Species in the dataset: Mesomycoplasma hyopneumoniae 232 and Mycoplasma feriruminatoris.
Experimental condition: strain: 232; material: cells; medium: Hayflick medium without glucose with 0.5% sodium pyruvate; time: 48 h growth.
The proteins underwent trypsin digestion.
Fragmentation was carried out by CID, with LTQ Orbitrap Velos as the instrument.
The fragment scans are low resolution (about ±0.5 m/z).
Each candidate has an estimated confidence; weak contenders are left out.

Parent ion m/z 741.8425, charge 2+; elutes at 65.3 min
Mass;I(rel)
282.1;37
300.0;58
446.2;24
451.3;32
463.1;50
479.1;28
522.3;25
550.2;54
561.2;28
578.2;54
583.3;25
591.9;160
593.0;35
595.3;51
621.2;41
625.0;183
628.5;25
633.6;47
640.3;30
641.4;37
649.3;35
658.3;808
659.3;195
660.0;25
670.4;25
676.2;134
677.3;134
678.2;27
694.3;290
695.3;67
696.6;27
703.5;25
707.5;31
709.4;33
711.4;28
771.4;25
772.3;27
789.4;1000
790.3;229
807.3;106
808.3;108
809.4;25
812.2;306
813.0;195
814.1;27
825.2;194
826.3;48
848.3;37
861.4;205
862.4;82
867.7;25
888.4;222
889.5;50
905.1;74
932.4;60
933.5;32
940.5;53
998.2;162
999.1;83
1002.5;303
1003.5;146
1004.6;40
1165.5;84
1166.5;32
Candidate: DTTYNVMPDADLK (confident)
Mass error: -0.2 ppm | Explained intensity: 69% | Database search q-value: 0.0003 | Protein match: Cytidylate kinase (cmk, Q601X7) | Residues: 130-142 | Organism: Mesomycoplasma hyopneumoniae | Neutral mass: 1481.670 Da
Assigned peaks: 300.0 -> b3-H2O, 446.2 -> y4, 463.1 -> b4-H2O, 561.2 -> y5, 578.2 -> b5-NH3, 583.3 -> y10^2+, 595.3 -> b5, 625.0 -> y11-H2O^2+, 640.3 -> y6-H2O, 658.3 -> y6, 659.3 -> y6 isotope, 676.2 -> b6-H2O, 677.3 -> b6-NH3, 678.2 -> b6-NH3 isotope, 694.3 -> b6, 695.3 -> b6 isotope, 771.4 -> y7-H2O, 772.3 -> y7-NH3, 789.4 -> y7, 790.3 -> y7 isotope, 807.3 -> b7-H2O, 808.3 -> b7-NH3, 809.4 -> b7-NH3 isotope, 825.2 -> b7, 826.3 -> b7 isotope, 888.4 -> y8, 889.5 -> y8 isotope, 1002.5 -> y9, 1003.5 -> y9 isotope, 1165.5 -> y10, 1166.5 -> y10 isotope